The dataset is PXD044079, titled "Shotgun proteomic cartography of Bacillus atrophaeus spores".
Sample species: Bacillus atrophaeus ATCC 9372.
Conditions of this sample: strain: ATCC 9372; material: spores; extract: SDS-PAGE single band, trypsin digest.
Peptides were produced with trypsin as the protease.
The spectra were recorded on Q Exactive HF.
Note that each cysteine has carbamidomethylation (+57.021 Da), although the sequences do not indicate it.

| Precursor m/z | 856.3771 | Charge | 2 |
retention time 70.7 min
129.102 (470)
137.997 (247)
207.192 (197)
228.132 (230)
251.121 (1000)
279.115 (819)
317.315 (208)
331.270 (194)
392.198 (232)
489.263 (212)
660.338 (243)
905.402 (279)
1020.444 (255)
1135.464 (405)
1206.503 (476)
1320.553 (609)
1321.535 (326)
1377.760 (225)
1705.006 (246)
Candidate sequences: {"MFINADDGTEENVEK": "90%"}
Modifications: none
Elemental formula: C71H110N18O29S
Calculated mass: 1710.7407 Da
Error: -0.6 ppm
Bond coverage: 6 of 14
Protein: Spore membrane component (BATR1942_09340, A0ABM5LYI6)
Location: 424-438
Species: Bacillus atrophaeus
Identified fragments: a2 (251.121); b2 (279.115); y12 (1320.553); y11 (1206.503); y1-H2O (129.102); y10 (1135.464); y9 (1020.444); b3 (392.198); IN internal (228.132); y4 (489.263)